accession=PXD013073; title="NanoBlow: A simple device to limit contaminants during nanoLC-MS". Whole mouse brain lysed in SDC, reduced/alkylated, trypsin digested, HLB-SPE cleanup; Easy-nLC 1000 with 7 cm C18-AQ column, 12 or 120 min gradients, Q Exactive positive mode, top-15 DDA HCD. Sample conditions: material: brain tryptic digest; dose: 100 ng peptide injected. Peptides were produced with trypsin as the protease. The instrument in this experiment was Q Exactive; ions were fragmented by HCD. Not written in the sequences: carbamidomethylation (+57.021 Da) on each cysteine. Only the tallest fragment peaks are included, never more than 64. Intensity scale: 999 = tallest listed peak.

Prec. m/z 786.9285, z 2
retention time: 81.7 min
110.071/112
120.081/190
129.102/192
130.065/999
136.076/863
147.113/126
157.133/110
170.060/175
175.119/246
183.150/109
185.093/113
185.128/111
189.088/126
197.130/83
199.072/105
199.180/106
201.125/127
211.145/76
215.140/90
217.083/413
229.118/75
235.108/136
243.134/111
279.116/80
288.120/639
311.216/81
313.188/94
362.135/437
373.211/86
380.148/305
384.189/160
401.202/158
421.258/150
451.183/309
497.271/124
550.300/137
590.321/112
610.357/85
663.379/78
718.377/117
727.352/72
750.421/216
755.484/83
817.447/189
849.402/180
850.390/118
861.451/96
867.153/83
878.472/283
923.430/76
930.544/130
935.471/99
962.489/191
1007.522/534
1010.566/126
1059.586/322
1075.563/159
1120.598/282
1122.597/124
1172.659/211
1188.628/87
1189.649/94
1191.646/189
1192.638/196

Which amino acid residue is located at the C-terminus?
That is lysine (K).

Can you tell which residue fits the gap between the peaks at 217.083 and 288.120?
The two peaks differ by 71.037; this matches alanine (A), residue mass 71.037.

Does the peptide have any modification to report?
No.

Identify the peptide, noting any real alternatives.
1. SEALLELVQDQSLK	99%

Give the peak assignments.
288.120 is b3 | 217.083 is b2 | 1059.586 is y9 | 1172.659 is y10 | 129.102 is y1-H2O | 817.447 is y7 | 401.202 is b4 | 930.544 is y8 | 147.113 is y1 | 189.088 is a2 | 718.377 is y6 | 590.321 is y5 | 199.072 is b2-H2O | 373.211 is a4
Further peaks fit a co-eluting peptide: DTYALEQSLEFVR (2+, m/z 785.88): 175.119 is y1 | 380.148 is b3 | 421.258 is y3 | 451.183 is b4 | 550.300 is y4 | 750.421 is y6 | 878.472 is y7 | 1007.522 is y8 | 1120.598 is y9 | 1191.646 is y10